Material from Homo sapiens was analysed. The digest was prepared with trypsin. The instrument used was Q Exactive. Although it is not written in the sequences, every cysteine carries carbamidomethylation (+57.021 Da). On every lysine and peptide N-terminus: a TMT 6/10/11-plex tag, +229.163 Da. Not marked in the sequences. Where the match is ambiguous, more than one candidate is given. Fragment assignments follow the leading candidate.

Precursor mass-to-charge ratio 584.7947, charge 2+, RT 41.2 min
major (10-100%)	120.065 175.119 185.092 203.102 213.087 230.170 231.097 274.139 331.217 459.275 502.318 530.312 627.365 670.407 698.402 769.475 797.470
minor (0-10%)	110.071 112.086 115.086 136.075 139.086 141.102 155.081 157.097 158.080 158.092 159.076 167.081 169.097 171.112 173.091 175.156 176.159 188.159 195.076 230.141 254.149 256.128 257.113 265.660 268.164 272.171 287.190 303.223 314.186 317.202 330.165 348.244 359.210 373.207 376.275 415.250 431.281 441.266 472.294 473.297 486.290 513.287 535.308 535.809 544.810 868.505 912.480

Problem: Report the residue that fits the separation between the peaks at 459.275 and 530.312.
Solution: The distance between the peaks is 71.037, which fits the residue mass of alanine (A), 71.037.

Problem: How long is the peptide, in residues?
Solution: Peptide length = 9 residues.

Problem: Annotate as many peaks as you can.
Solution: 120.065 -> y1; 141.102 -> int(AP-CO); 169.097 -> int(AP); 171.112 -> int(AV); 203.102 -> y2-H3PO4; 230.170 -> intact tag; 268.164 -> int(PAV); 274.139 -> y3-H3PO4; 303.223 -> a1; 331.217 -> b1; 373.207 -> y4-H3PO4; 431.281 -> a2; 441.266 -> b2-H2O; 459.275 -> b2; 502.318 -> a3; 513.287 -> b3-NH3; 530.312 -> b3; 535.809 -> precursor-H3PO4++; 627.365 -> b4; 670.407 -> a5; 698.402 -> b5; 769.475 -> a6; 797.470 -> b6; 868.505 -> b7

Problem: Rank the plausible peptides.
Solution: TQAPAVAT(+79.97)T, probability 0.90; or TQAPAVATT(+79.97), probability 0.05

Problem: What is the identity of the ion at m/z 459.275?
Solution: mz=459.275; ion=b2; description=the first 2 residues (TQ), charge 1+

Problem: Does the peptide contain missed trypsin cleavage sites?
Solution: Zero.